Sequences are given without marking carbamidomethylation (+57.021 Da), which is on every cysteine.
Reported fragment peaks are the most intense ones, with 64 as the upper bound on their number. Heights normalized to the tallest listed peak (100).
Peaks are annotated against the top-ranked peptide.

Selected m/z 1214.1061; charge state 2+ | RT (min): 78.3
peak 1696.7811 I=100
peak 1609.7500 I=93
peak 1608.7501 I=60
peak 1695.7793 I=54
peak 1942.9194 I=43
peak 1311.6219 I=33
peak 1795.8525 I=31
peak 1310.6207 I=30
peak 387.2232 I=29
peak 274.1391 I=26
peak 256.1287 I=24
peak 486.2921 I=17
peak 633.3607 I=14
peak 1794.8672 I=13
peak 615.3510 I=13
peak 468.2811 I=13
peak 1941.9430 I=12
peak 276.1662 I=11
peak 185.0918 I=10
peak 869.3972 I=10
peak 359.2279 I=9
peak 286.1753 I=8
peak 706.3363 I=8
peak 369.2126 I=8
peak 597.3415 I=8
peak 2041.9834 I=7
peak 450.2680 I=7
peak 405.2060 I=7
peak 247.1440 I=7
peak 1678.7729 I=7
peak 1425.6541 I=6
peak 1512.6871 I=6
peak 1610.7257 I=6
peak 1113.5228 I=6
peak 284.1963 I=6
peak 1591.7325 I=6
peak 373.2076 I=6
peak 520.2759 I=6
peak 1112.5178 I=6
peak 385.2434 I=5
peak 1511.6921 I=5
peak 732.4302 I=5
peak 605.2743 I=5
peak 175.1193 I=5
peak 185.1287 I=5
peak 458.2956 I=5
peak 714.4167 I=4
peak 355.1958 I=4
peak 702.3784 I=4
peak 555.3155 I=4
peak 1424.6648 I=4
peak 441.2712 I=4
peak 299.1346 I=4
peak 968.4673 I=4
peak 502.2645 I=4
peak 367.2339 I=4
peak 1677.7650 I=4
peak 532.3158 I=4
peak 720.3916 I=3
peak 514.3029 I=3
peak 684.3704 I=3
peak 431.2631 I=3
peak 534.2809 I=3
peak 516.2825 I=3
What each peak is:
y1 175.1193
b2-H2O 185.0918
int(AL) 185.1287
int(VF) 247.1440
b3-H2O 256.1287
b3 274.1391
y2 276.1662
int(ALV) 284.1963
int(TAL) 286.1753
int(PSN) 299.1346
a4 359.2279
b4-H2O 369.2126
int(TALV) 385.2434
b4 387.2232
y3 405.2060
int(ALVF) 431.2631
a5 458.2956
b5-H2O 468.2811
b5 486.2921
b6-H2O 615.3510
b6 633.3607
y6 706.3363
b7-H2O 714.4167
b7 732.4302
y7 869.3972
y8 968.4673
y10 1112.5178
y10 isotope 1113.5228
y12 1310.6207
y12 isotope 1311.6219
y13 1424.6648
y14 1511.6921
y14 isotope 1512.6871
y15-NH3 1591.7325
y15 1608.7501
y15 isotope 1609.7500
y16-H2O 1677.7650
y16-H2O isotope 1678.7729
y16 1695.7793
y16 isotope 1696.7811
Proposed peptides:
- TTALVFVSPSNPTGSVYTAEETR | confident
Modified residues: none
Mass error: +0.5 ppm
Matched intensity: 78%
Bonds covered: 16 of 22
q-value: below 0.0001
Observed mass: 2426.198 Da

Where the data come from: Source species: Microbacterium sp. Experimental condition: strain: HG3. The protease here was trypsin. The instrument in this experiment was Q Exactive HF.